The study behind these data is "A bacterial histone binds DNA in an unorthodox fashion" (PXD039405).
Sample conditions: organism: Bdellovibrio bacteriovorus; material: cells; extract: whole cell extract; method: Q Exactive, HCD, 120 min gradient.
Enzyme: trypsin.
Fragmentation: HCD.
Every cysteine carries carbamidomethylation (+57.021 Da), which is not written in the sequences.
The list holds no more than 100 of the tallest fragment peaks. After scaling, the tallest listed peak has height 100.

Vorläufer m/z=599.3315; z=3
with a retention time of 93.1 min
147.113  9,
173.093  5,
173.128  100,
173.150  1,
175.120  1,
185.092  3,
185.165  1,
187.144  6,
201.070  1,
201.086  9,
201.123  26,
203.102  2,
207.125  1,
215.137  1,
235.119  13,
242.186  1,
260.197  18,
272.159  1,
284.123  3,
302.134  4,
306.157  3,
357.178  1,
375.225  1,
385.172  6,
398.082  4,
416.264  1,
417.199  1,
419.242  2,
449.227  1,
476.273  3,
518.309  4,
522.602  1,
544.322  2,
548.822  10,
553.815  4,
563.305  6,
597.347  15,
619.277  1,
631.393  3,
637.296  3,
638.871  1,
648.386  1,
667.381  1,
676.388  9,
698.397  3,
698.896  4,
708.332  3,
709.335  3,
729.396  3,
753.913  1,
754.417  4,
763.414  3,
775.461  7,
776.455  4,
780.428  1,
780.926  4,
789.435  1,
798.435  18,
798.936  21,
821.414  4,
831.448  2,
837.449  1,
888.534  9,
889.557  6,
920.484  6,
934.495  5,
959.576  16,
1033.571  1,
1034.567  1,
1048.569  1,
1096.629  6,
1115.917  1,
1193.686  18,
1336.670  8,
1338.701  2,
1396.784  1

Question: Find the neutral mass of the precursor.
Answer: 1794.973 Da, calculated as (m/z − 1.00728) × 3.

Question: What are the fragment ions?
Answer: 147.113 is y1+ | 173.093 is int(AE-CO) | 173.128 is a2+ | 185.092 is int(TT-H2O) | 201.086 is int(AE) | 201.123 is b2+ | 203.102 is int(TT) | 207.125 is int(PH-CO) | 235.119 is int(PH) | 242.186 is y2-H2O+ | 260.197 is y2+ | 272.159 is b3+ | 284.123 is int(AET-H2O) | 302.134 is int(AET) | 306.157 is int(PHA) | 375.225 is y3+ | 417.199 is int(LSTD) | 419.242 is int(PHAL) | 476.273 is y4+ | 518.309 is int(PHALV) | 548.822 is y10++ | 563.305 is y5+ | 597.347 is y11++ | 631.393 is int(PHALVL) | 638.871 is y12-H2O++ | 676.388 is y6+ | 698.397 is y13++ | 698.896 is y13++ isotope | 753.913 is y14-H2O++ | 775.461 is y7+ | 789.435 is y15-H2O++ | 798.435 is y15++ | 798.936 is y15++ isotope | 888.534 is y8+ | 959.576 is y9+ | 1096.629 is y10+ | 1193.686 is y11+

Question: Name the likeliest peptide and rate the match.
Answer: SIAETTPHALVLSTDLK
Confidence in the match: confident

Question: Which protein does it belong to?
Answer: Uncharacterized protein (Bd2680, Q6MJT8, Bdellovibrio bacteriovorus), residues 508 to 524.